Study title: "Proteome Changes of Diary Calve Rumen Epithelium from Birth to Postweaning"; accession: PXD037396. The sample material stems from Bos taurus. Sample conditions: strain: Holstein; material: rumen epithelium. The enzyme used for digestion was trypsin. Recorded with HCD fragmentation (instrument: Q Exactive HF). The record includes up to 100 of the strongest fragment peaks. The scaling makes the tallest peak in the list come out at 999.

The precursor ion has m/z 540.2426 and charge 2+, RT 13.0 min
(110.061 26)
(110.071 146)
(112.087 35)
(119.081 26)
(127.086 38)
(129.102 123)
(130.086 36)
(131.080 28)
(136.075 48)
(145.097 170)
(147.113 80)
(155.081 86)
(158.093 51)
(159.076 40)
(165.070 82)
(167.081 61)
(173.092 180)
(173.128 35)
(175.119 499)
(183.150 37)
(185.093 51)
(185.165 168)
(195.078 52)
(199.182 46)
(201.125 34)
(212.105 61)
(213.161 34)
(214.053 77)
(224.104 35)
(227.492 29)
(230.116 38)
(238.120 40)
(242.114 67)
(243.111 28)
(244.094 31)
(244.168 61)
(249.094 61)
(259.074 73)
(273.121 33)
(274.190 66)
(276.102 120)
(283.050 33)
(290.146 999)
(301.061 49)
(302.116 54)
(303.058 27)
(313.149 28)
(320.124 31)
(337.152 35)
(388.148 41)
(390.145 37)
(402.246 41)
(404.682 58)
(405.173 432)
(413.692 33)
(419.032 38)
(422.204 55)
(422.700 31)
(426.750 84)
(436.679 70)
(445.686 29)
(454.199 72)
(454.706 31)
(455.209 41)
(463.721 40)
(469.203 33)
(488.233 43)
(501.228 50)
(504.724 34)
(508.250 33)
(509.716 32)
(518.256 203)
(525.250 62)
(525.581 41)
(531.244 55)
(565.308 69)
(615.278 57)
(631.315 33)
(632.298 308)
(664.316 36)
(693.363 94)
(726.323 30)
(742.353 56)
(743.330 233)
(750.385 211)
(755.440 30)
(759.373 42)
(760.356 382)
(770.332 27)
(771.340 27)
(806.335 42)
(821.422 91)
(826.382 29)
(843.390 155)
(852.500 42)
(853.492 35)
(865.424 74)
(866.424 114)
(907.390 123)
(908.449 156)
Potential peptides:
1) ATM[Oxidation]QNLN[Deamidated]DR - secure, 99%
Modifications: oxidation on M3 and deamidation on N7; Formula: C41H70N14O18S; Error: -0.6 ppm; Explained intensity: 53%; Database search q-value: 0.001; Stretches of unproven order: none
Marked peaks: {"immonium R-NH3": 112.087, "a2": 145.097, "b2-H2O": 155.081, "y1-NH3": 158.093, "b2": 173.092, "y1": 175.119, "y2-NH3": 273.121, "int M[Oxidation]Q": 276.102, "y2": 290.146, "b3-H2O": 302.116, "b3": 320.124, "y3-NH3": 388.148, "int M[Oxidation]QN": 390.145, "y3": 405.173, "y7-CH4SO(2+)": 422.204, "y7-NH3(2+)": 445.686, "y7(2+)": 454.199, "y4-NH3": 501.228, "y8(2+)": 504.724, "y4": 518.256, "y5-NH3": 615.278, "y5": 632.298, "y6-H2O": 742.353, "y6-NH3": 743.330, "y6": 760.356, "y7-CH4SO": 843.390, "y7": 907.390}